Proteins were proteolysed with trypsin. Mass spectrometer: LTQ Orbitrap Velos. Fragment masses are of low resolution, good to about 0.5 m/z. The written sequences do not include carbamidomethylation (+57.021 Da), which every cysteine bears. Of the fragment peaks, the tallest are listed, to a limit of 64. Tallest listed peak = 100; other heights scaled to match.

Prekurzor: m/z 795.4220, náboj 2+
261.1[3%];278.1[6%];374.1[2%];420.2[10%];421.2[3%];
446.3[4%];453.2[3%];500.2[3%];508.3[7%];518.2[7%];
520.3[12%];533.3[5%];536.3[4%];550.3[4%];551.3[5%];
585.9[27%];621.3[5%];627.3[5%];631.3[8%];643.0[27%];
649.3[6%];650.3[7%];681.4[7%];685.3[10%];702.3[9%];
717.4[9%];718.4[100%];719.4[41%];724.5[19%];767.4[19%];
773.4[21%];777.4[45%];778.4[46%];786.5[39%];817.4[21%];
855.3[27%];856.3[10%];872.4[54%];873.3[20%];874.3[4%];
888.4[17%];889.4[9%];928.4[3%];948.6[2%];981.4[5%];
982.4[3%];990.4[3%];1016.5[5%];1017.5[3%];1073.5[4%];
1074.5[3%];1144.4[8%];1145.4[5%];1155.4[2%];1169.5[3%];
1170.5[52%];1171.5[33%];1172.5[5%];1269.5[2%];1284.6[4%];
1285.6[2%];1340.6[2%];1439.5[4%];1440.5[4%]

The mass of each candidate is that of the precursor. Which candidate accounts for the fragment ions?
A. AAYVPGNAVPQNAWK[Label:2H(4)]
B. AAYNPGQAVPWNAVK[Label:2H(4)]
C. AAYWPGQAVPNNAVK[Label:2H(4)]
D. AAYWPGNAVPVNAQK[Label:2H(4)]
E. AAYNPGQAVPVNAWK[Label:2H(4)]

Answer: B
Count the b and y ions that match: 5 for A, 19 for B, 8 for C, 5 for D and 16 for E.

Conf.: 99%
What each peak is: a(3) (278.1), b(4) (420.2), b(4)+i (421.2), b(5)-NH3 (500.2), y(11)²⁺ (585.9), y(5) (621.3), y(12)²⁺ (643.0), b(7)-NH3 (685.3), b(7) (702.3), y(6) (718.4), y(6)+i (719.4), y(13)²⁺ (724.5), b(8) (773.4), precursor-H2O²⁺ (786.5), y(7) (817.4), b(9)-NH3 (855.3), b(9)-NH3+i (856.3), b(9) (872.4), b(9)+i (873.3), y(8) (888.4), y(8)+i (889.4), y(9) (1016.5), y(9)+i (1017.5), y(10) (1073.5), y(10)+i (1074.5), b(11) (1155.4), y(11) (1170.5), y(11)+i (1171.5), b(12) (1269.5), y(12) (1284.6), y(12)+i (1285.6), b(13) (1340.6), b(14) (1439.5), b(14)+i (1440.5)